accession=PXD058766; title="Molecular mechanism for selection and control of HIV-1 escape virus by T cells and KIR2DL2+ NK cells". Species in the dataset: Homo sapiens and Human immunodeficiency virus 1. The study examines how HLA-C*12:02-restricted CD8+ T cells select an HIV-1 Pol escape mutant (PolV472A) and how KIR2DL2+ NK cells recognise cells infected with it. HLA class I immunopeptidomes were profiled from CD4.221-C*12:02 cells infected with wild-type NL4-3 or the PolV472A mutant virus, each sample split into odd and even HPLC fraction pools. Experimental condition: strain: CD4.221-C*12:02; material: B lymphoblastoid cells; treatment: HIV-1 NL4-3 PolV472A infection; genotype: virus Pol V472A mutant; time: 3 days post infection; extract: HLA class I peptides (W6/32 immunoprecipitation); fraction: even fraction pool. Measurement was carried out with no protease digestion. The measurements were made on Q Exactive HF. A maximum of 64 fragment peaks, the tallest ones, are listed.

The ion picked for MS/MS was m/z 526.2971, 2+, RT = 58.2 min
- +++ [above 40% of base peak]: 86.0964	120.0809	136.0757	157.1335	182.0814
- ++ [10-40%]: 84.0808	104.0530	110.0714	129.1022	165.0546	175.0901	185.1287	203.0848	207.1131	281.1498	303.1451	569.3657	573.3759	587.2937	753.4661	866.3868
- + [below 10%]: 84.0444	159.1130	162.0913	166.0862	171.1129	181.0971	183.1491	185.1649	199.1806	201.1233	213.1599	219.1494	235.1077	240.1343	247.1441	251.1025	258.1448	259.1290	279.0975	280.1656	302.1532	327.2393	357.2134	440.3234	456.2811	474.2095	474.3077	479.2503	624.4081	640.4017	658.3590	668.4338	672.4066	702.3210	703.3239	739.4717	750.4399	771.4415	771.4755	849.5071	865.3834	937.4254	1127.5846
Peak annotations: 182.08 = y_1, 281.15 = y_2, 750.44 = y_6, 849.51 = y_7, 203.08 = b_2, 302.15 = b_3, 658.36 = b_6, 771.44 = b_7, 175.09 = a_2, 171.11 = AV internal, 185.16 = VL-CO internal, 213.16 = VL internal, 240.13 = EK-H2O internal, 258.14 = EK internal, 357.21 = VEK internal, 440.32 = KVLV internal, 456.28 = VEKV internal, 84.04 = E-H2O immonium, 84.08 = K-NH3 immonium, 86.10 = L/I immonium, 104.05 = M immonium, 136.08 = Y immonium
Top candidate: MAVEKVLVY - high, 99%
Molecular formula: C49H82N10O13S
Monoisotopic mass: 1050.5784 Da
Mass error: +1.2 ppm
Backbone bonds with an ion: 5 of 8
From protein: DNA-directed RNA polymerases I and III subunit RPAC1 (POLR1C, O15160)
Organism: Homo sapiens
Observed mass: 1050.580 Da
Order taken from the database: M1-A2, E4-V6
Looks chimeric with: LAYDIGNHF (2+, m/z 525.26): 166.09 = y_1, 185.13 = b_2, 303.15 = y_2, 474.21 = y_4, 587.29 = y_5, 702.32 = y_6, 865.38 = y_7